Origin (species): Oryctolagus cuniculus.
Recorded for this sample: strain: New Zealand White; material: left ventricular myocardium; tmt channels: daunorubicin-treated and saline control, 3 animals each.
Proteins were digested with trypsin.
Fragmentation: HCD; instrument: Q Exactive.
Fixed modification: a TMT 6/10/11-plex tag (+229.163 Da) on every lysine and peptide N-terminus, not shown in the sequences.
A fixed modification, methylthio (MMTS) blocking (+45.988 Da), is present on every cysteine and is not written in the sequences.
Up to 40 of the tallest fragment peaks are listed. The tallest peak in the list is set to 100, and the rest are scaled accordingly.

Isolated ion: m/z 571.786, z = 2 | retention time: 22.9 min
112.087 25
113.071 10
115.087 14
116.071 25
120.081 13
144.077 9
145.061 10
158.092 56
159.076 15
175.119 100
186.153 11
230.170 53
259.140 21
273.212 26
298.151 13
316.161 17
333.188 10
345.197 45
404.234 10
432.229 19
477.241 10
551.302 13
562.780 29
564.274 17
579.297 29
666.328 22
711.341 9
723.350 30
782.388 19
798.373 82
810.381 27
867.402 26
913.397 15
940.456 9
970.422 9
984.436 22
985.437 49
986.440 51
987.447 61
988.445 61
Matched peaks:
112.087	imm. R-NH3
120.081	imm. F
145.061	int SG
158.092	y1-NH3
159.076	int GT
175.119	y1
230.170	cleaved tag
259.140	y2-NH3
316.161	y3-NH3
333.188	y3
345.197	b1
404.234	a2
432.229	b2
477.241	y5
551.302	a3
562.780	parent-H2O++
564.274	y6
579.297	b3
666.328	b4
711.341	y7
723.350	b5
782.388	a6
798.373	y8
810.381	b6
867.402	b7
Assignment: DSFSGSGTR
Posterior probability: 0.99
Modified residues: only the fixed ones
Matched intensity: 65%
Cleavages seen: 8 of 8
Observed mass: 1141.557 Da
Order not fixed by the main ion series: none